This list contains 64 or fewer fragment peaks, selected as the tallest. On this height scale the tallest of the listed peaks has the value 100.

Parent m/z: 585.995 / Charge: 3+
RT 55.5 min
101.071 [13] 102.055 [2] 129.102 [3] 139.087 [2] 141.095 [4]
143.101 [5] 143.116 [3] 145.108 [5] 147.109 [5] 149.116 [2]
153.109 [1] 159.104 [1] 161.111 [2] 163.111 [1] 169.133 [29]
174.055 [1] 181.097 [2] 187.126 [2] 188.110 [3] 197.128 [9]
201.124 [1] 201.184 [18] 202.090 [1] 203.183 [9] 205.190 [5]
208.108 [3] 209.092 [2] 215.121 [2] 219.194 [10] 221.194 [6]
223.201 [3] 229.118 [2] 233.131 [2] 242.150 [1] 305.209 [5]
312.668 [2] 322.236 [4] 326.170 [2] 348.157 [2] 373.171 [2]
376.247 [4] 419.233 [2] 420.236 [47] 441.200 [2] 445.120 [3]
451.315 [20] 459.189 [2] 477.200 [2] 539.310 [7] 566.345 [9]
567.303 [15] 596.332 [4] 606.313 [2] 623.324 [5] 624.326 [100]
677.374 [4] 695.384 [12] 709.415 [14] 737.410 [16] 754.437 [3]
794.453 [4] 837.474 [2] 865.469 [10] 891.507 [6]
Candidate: [+304.2054]-DFGIQPVEDK[+304.2054]
Match probability: 99%
Calculated monoisotopic mass: 1754.9664 Da | Cleavages seen: 9 of 9 | Protein match: Ataxin 7-like 3B (Atxn7l3b, A0ABK0L834) | Location: 58-67 | Residues the ladder does not order: none
Peaks accounted for:
101.071 [13][Imm-Q] 102.055 [2][Imm-E] 129.102 [3][unknown] 139.087 [2][unknown] 141.095 [4][unknown]
143.101 [5][unknown] 143.116 [3][unknown] 145.108 [5][unknown] 147.109 [5][unknown] 149.116 [2][unknown]
153.109 [1][unknown] 159.104 [1][unknown] 161.111 [2][unknown] 163.111 [1][unknown] 169.133 [29][internal PV-CO]
174.055 [1][unknown] 181.097 [2][unknown] 187.126 [2][unknown] 188.110 [3][unknown] 197.128 [9][internal PV]
201.124 [1][internal VE-CO] 201.184 [18][unknown] 202.090 [1][unknown] 203.183 [9][unknown] 205.190 [5][unknown]
208.108 [3][unknown] 209.092 [2][unknown] 215.121 [2][unknown] 219.194 [10][unknown] 221.194 [6][unknown]
223.201 [3][unknown] 229.118 [2][internal VE] 233.131 [2][unknown] 242.150 [1][internal IQ] 305.209 [5][whole tag]
312.668 [2][unknown] 322.236 [4][unknown] 326.170 [2][internal PVE] 348.157 [2][unknown] 373.171 [2][unknown]
376.247 [4][unknown] 419.233 [2][unknown] 420.236 [47][b1] 441.200 [2][internal PVED] 445.120 [3][unknown]
451.315 [20][y1] 459.189 [2][unknown] 477.200 [2][unknown] 539.310 [7][a2] 566.345 [9][y2]
567.303 [15][b2] 596.332 [4][a3] 606.313 [2][b3-H2O] 623.324 [5][unknown] 624.326 [100][b3]
677.374 [4][y3-H2O] 695.384 [12][y3] 709.415 [14][a4] 737.410 [16][b4] 754.437 [3][unknown]
794.453 [4][y4] 837.474 [2][a5] 865.469 [10][b5] 891.507 [6][y5]

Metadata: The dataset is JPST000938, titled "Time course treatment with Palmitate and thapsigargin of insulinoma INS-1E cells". Biological source: Rattus rattus. Experimental condition: material: INS-1E insulinoma cells; strain: INS-1E. The digestion used trypsin. The peptide ions were fragmented by HCD; the mass spectrometer was LTQ Orbitrap Velos.